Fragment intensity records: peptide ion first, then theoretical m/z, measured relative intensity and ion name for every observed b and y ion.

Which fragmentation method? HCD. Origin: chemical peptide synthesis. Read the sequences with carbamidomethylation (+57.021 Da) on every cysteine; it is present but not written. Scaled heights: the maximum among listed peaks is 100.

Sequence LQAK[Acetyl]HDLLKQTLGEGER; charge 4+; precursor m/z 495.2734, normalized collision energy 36
175.119 17.0 y1
242.150 17.0 b2
304.162 1.0 y2
313.187 2.0 b3
361.183 34.0 y3
368.193 3.0 b6 2+
490.226 15.0 y4
499.267 3.0 y13 3+
509.270 5.0 y9 2+
547.247 100.0 y5
609.354 3.0 b10 2+
622.354 1.0 y11 2+
660.331 32.0 y6
679.867 3.0 y12 2+
735.378 7.0 b6
748.397 9.0 y13 2+
761.379 35.0 y7
833.450 1.0 y14 2+
848.462 13.0 b7
889.437 21.0 y8
961.547 5.0 b8
1017.532 8.0 y9
1130.616 1.0 y10

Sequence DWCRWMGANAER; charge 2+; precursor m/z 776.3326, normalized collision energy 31
175.119 27.0 y1
302.114 4.0 b2
309.154 2.0 y6 2+
375.199 2.0 y3
462.144 2.0 b3
489.242 2.0 y4
545.764 2.0 y9 2+
617.300 10.0 y6
618.245 3.0 b4
624.755 1.0 b10 2+
625.779 4.0 y10 2+
718.819 100.0 y11 2+
748.341 11.0 y7
804.325 1.0 b5
934.420 13.0 y8
1063.424 3.0 b8
1177.467 3.0 b9
1248.504 2.0 b10
1377.546 9.0 b11

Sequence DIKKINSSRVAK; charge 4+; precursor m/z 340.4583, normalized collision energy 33
147.113 40.0 y1
218.150 15.0 y2
280.679 14.0 y5 2+
317.218 7.0 y3
324.195 29.0 y6 2+
334.873 7.0 y9 3+
348.205 14.0 b9 3+
377.572 75.0 y10 3+
381.217 41.0 y7 2+
437.759 57.0 y8 2+
501.806 100.0 y9 2+
560.352 19.0 y5
565.854 16.0 y10 2+
647.383 44.0 y6
761.426 78.0 y7
874.510 30.0 y8

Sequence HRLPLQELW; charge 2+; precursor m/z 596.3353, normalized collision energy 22
205.097 16.0 y1
294.167 6.0 b2
318.181 10.0 y2
373.227 4.0 b6 2+
407.251 5.0 b3
437.748 51.0 b7 2+
447.224 2.0 y3
494.290 100.0 b8 2+
575.282 2.0 y4
617.388 5.0 b5
745.447 9.0 b6
785.419 3.0 y6
874.489 20.0 b7
898.503 5.0 y7
987.573 18.0 b8
1054.604 2.0 y8

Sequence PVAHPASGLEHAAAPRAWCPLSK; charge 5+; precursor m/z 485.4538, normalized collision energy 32
147.113 49.0 y1
197.128 17.0 b2
203.116 20.0 b4 2+
234.145 58.0 y2
268.166 18.0 b3
287.161 8.0 b6 2+
359.188 14.0 b8 2+
366.189 35.0 b11 3+
405.224 65.0 b4
413.547 9.0 b13 3+
415.730 9.0 b9 2+
444.282 17.0 y4
480.251 27.0 b10 2+
488.922 27.0 y13 3+
548.780 20.0 b11 2+
557.795 22.0 y9 2+
584.299 14.0 b12 2+
593.313 27.0 y10 2+
604.312 12.0 y5
617.649 36.0 y17 3+
628.832 54.0 y11 2+
641.328 22.0 y18 3+
655.336 13.0 b14 2+
660.660 11.0 b19 3+
664.351 100.0 y12 2+
673.679 33.0 y19 3+
717.368 23.0 b8
732.880 30.0 y13 2+
797.401 15.0 y14 2+
830.452 23.0 b9
925.970 21.0 y17 2+
961.489 13.0 y18 2+

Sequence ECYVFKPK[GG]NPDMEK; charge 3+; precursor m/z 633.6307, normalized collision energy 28
147.113 11.0 y1
290.081 23.0 b2
310.141 2.0 y5 2+
407.196 11.0 y3
453.144 7.0 b3
536.758 52.0 y8 2+
600.806 45.0 y9 2+
619.276 19.0 y5
674.340 94.0 y10 2+
723.874 66.0 y11 2+
733.319 9.0 y6
805.406 100.0 y12 2+
885.421 5.0 y13 2+
1072.509 59.0 y8
1200.604 4.0 y9

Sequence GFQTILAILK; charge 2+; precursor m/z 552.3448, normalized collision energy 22
147.113 11.4 y1
205.097 45.7 b2
260.197 17.1 y2
333.156 35.7 b3
373.281 14.3 y3
434.203 20.0 b4
444.318 32.9 y4
450.300 82.9 y8 2+
523.834 2.9 y9 2+
547.287 12.9 b5
557.402 60.0 y5
660.372 8.6 b6
670.486 32.9 y6
731.409 5.7 b7
771.534 100.0 y7
844.493 7.1 b8
899.592 44.3 y8
957.577 2.9 b9